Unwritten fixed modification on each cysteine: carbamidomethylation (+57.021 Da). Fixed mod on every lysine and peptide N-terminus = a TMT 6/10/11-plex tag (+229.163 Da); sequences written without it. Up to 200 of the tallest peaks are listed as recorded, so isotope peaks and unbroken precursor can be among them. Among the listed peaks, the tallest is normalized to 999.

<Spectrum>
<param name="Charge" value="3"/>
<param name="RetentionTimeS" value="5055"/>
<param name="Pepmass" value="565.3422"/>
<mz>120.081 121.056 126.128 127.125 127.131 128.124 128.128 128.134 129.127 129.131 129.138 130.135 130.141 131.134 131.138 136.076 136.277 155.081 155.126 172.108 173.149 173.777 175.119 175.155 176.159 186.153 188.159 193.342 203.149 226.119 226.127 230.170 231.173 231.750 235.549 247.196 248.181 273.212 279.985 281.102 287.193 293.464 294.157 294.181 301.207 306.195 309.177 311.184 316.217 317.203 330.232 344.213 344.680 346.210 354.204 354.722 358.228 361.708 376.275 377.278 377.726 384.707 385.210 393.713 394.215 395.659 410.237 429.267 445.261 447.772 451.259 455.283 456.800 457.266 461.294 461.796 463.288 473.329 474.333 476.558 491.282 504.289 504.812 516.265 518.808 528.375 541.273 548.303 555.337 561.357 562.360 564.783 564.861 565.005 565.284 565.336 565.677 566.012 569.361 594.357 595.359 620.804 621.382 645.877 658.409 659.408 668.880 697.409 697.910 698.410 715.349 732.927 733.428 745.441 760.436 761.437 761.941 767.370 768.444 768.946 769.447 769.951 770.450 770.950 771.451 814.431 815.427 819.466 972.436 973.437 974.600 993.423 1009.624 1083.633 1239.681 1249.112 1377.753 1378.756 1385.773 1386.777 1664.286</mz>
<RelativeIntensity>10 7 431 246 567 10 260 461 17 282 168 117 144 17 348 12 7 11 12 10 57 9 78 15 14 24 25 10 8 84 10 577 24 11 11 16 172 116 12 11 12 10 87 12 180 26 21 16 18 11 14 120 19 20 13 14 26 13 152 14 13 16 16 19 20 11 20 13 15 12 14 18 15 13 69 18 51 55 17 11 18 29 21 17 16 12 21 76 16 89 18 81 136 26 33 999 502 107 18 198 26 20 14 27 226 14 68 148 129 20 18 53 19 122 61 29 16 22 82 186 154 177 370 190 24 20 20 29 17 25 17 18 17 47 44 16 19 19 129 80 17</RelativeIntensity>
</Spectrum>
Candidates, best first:
1. APGRPQLSPGQK: firm, 99%
Mods: only the fixed ones
Chemical formula: C69[13C]8H130N20[15N]2O20
Monoisotopic mass: 1693.0041 Da
Mass error: +0.4 ppm
Bond coverage: 8 of 11
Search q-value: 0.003
Protein's organism: Homo sapiens
Observed mass: 1693.005 Da
Order not shown by the fragments: P2-G3, Q6-L7, G10-Q11
Annotated peaks:
tag ion	230.170
reporter ion	127.131
reporter ion	128.134
reporter ion	126.128
reporter ion	131.138
reporter ion	129.131
reporter ion	128.128
reporter ion	127.125
y4	658.409
b4-NH3	594.357
b1	301.207
reporter ion	129.138
y1	376.275
y11^2	697.409
reporter ion	130.141
y11^2 iso1	697.910
y5	745.441
reporter ion	130.135
a1	273.212
y3	561.357
y8	1083.633
b6-NH3	819.466
b4^2	306.195
b4-NH3 iso1	595.359
tag ion iso1	231.173
b6-NH3^2	410.237
b5-NH3^2	346.210
y11^2 iso2	698.410
b3	455.283
y3 iso1	562.360
reporter ion	129.127
reporter ion	131.134
int(PGR)	311.184
b8^2	518.808
y4 iso1	659.408
y1 iso1	377.278
b5^2	354.722
reporter ion	128.124

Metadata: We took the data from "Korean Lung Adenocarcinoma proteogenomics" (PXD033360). The sample originates from Homo sapiens. Sample conditions: material: lung tissue; clinical group: never-smoker lung adenocarcinoma without EGFR or ALK alteration; extract: tryptic peptides, high-pH reversed-phase fraction, global proteome; fraction: 6. For digestion, trypsin was used. The fragmentation method was HCD, and the measurements were made on Q Exactive.